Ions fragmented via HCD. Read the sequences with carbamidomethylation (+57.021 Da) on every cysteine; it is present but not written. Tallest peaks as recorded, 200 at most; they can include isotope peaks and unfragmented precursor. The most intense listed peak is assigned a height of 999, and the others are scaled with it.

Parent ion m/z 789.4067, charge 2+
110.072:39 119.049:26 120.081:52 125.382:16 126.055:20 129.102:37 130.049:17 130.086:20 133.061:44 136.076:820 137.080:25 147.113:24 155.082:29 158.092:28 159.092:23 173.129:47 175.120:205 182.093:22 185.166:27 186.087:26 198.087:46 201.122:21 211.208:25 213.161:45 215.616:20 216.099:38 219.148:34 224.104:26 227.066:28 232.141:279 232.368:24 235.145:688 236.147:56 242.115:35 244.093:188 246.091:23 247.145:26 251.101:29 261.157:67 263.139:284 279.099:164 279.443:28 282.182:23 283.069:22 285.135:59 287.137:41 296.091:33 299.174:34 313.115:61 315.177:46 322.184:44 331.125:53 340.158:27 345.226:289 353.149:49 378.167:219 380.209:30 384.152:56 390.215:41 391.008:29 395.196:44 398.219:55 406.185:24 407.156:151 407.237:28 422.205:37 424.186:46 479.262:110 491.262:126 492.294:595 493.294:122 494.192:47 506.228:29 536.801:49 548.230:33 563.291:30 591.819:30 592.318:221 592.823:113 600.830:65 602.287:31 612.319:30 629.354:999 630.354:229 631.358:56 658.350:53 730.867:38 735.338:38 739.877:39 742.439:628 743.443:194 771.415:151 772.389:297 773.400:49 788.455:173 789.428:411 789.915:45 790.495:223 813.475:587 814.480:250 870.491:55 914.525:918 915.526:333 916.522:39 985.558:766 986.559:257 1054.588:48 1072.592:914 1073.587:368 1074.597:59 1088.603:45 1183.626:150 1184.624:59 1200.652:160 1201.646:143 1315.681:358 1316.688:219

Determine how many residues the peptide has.
Peptide length = 14 residues.

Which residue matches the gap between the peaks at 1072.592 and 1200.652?
Gap of 128.060 observed, consistent with residue mass 128.059 for glutamine (Q).

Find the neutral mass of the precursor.
1576.799 Da, obtained as 2 × (m/z − 1.00728).

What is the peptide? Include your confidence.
{"VYDQSATALHFLGR": 0.99}

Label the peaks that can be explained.
mz,ion
110.072,imm. H
120.081,imm. F
136.076,imm. Y
137.080,imm. Y M+1
158.092,y1-NH3
175.120,y1
198.087,internal QS-H2O
216.099,internal QS
232.141,y2
235.145,a2
236.147,a2 M+1
244.093,internal DQ
263.139,b2
279.099,internal YD
285.135,internal HF
287.137,internal QSA
313.115,internal DQS-H2O
331.125,internal DQS
345.226,y3
378.167,b3
398.219,internal LHF
407.156,internal YDQ
407.237,y7++
492.294,y4
493.294,y4 M+1
494.192,internal YDQS
506.228,b4
536.801,y10++
592.318,y11-NH3++
592.823,y11-NH3++ M+1
600.830,y11++
629.354,y5
630.354,y5 M+1
631.358,y5 M+2
658.350,y12++
730.867,y13-H2O++
739.877,y13++
742.439,y6
743.443,y6 M+1
813.475,y7
814.480,y7 M+1
914.525,y8
915.526,y8 M+1
916.522,y8 M+2
985.558,y9
986.559,y9 M+1
1054.588,y10-H2O
1072.592,y10
1073.587,y10 M+1
1074.597,y10 M+2
1183.626,y11-NH3
1184.624,y11-NH3 M+1
1200.652,y11
1201.646,y11 M+1
1315.681,y12
1316.688,y12 M+1